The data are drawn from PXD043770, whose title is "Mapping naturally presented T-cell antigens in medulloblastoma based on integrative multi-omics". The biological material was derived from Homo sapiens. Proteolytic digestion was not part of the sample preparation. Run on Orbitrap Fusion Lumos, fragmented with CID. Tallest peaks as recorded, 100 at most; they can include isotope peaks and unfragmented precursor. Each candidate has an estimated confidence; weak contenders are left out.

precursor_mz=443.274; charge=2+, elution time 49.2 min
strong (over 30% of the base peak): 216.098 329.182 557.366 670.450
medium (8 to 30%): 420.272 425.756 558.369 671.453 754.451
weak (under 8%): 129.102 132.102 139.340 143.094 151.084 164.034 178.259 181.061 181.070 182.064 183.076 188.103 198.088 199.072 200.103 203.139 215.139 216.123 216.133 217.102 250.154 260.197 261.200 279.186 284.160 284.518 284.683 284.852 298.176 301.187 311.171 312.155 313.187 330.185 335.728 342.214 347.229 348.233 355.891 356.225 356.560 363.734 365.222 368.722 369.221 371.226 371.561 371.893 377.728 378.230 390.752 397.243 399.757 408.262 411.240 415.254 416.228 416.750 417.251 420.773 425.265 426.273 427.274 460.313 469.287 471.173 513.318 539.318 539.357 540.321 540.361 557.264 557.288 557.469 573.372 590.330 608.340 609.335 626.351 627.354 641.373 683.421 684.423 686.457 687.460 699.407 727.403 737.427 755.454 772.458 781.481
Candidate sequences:
1) SQIPLSKI 99%
Modifications: none | Cleavages seen: 7 of 7 | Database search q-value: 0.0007 | Precursor neutral mass: 884.533 Da
Explained peaks: 132.102: y1, 260.197: y2, 347.229: y3, 460.313: y4, 557.366: y5, 279.186: y5++, 670.450: y6, 335.728: y6++, 399.757: y7++, 216.098: b2, 329.182: b3, 539.318: b5, 626.351: b6, 754.451: b7, 377.728: b7++, 539.357: y5-H2O, 781.481: y7-NH3, 390.752: y7-H2O++, 198.088: b2-H2O, 199.072: b2-NH3, 311.171: b3-H2O, 312.155: b3-NH3, 608.340: b6-H2O, 368.722: b7-H2O++, 188.103: a2, 301.187: a3, 216.133: int(SK), 298.176: int(PLS), 426.273: int(PLSK), 217.102: b2 isotope, 261.200: y2 isotope, 330.185: b3 isotope, 348.233: y3 isotope, 369.221: b7-H2O++ isotope, 378.230: b7++ isotope, 427.274: int(PLSK) isotope, 540.321: b5 isotope, 540.361: y5-H2O isotope, 558.369: y5 isotope, 627.354: b6 isotope, 671.453: y6 isotope, 755.454: b7 isotope